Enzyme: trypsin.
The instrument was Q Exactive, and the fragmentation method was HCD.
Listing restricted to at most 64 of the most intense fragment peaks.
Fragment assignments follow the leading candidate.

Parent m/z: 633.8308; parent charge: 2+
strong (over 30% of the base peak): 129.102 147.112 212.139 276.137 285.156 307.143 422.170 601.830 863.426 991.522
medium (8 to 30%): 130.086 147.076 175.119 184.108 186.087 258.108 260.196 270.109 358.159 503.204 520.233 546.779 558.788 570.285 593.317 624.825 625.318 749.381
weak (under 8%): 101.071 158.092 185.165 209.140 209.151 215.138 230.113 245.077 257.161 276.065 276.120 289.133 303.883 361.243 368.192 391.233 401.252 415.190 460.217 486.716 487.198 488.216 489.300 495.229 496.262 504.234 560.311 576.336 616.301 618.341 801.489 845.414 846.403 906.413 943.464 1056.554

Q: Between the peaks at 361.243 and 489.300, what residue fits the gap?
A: Measured gap 128.057 versus residue mass 128.059: a match to glutamine (Q).

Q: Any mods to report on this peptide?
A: Yes, specifically oxidation on M1.

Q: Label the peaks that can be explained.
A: 147.112 y1 +K | 260.196 y2 +I | 361.243 y3 +T | 489.300 y4 +Q | 618.341 y5 +E | 749.381 y6 +M | 863.426 y7 +N | 991.522 y8 +K | 496.262 y8(2+) | 560.311 y9(2+) +K | 276.137 b2 +M[Oxidation]K | 906.413 b7 | 504.234 b8(2+) +T | 129.102 y1-H2O | 130.086 y1-NH3 | 845.414 y7-H2O | 846.403 y7-NH3 | 212.139 b2-CH4SO | 943.464 b8-CH4SO | 495.229 b8-H2O(2+) | 601.830 prec-CH4SO(2+) | 624.825 prec-H2O(2+) | 625.318 prec-NH3(2+) | 101.071 Q immonium

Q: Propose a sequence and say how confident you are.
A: M[Oxidation]KKNMEQTIK
Confidence: near certain

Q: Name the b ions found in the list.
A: b2, b7 and b8.

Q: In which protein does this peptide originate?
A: Myosin-6 (MYH6, P13533), residues 1784 to 1793; number of other genes with the same peptide: 1.

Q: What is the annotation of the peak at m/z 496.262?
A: The peak at m/z 496.262 belongs to y8(2+), i.e. the last 8 residues (KNMEQTIK), charge 2+.